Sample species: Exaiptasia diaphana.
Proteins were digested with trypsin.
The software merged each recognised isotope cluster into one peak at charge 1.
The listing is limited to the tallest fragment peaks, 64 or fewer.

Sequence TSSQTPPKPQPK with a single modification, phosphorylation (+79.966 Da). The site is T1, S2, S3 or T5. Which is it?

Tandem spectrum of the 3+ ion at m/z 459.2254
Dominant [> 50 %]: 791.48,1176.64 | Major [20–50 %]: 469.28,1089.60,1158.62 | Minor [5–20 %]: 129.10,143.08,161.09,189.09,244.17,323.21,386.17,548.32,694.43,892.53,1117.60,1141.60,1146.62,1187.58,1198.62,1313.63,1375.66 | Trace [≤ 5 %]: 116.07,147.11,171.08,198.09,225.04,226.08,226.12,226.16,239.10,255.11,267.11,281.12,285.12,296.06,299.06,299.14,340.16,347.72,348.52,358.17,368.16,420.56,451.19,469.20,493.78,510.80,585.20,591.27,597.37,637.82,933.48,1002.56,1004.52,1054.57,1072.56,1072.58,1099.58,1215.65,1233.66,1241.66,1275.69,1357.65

b2+ at 189.09 and y10+ at 1187.58 will fit S3 but will not fit S2. The fragment evidence, b2+ at 189.09, y11++ at 637.82 and y10+ at 1187.58, agrees with S3 but not with T1. It is S3, and not T5, that fits y9++ at 510.80 and y8+ at 892.53. The modification sits at S3, so the peptide is TSS[Phospho]QTPPKPQPK.

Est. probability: 95%
Assigned peaks: 147.11 = y1+ +K | 244.17 = y2+ +P | 469.28 = y4+ +PQ | 597.37 = y5+ +K | 694.43 = y6+ +P | 347.72 = y6++ | 791.48 = y7+ +P | 892.53 = y8+ +T | 510.80 = y9++ +Q | 1187.58 = y10+ +S[Phospho] | 637.82 = y11++ +S | 189.09 = b2+ +TS | 585.20 = b5+ +S[Phospho]QT | 129.10 = y1-H2O+ | 226.16 = y2-H2O+ | 1089.60 = y10-H3PO4+ | 1176.64 = y11-H3PO4+ | 171.08 = b2-H2O+ | 386.17 = b4-H3PO4+ | 161.09 = a2+ | 1375.66 = parent+ | 226.12 = int. PQ | 296.06 = int. S[Phospho]Q | 323.21 = int. PPK | 548.32 = int. PPKPQ